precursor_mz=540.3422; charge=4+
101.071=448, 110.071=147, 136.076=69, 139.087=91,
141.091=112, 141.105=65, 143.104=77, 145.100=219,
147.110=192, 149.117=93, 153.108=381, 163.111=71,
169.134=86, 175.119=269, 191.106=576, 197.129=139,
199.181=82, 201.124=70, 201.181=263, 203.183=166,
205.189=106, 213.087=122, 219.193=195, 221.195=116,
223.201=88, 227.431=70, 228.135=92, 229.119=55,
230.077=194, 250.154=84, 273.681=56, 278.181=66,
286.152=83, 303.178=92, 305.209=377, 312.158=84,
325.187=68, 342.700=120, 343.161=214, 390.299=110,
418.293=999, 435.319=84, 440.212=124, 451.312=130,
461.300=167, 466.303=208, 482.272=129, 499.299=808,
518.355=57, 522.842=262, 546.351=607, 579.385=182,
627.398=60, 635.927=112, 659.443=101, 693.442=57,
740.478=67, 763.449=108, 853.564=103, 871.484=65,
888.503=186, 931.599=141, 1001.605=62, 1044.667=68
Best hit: [iTRAQ8plex]-LQLNDLLIK[iTRAQ8plex]PVQR (very strong)
Mods: an iTRAQ 8-plex tag on the N-terminus and an iTRAQ 8-plex tag on K9
Molecular formula: C84[13C]14H172N26[15N]2O25
Calculated mass: 2157.3459 Da
Precursor mass error: -2.9 ppm
Intensity explained: 56%
Bond coverage: 11 of 12
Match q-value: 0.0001
Source protein: Rho guanine nucleotide exchange factor 25 (ARHGEF25, A0A452DN12)
Position in protein: 321-333
Neutral mass: 2157.340 Da
Fragment assignments:
101.071	Q immonium
169.134	internal PV-CO
175.119	y1
197.129	internal PV
201.124	internal DL-CO
228.135	internal LN
229.119	internal DL
230.077	internal ND
250.154	y4^2+
286.152	y2-NH3
303.178	y2
325.187	internal PVQ
343.161	internal LND
390.299	a1
418.293	b1
466.303	y5^2+
482.272	y4-NH3
499.299	y4
518.355	a2
522.842	y6^2+
546.351	b2
579.385	y7^2+
635.927	y8^2+
659.443	b3
693.442	y9^2+
871.484	b5-NH3
888.503	b5
931.599	y5
1001.605	b6
1044.667	y6

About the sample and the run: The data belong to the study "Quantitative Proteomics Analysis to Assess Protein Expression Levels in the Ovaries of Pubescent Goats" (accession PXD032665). Source organism: Capra hircus. Sample conditions: strain: Anhui white goat; material: ovary; itraq mix: prepubertal and pubertal ovaries. The digest was prepared with trypsin. Acquisition was done on Q Exactive HF.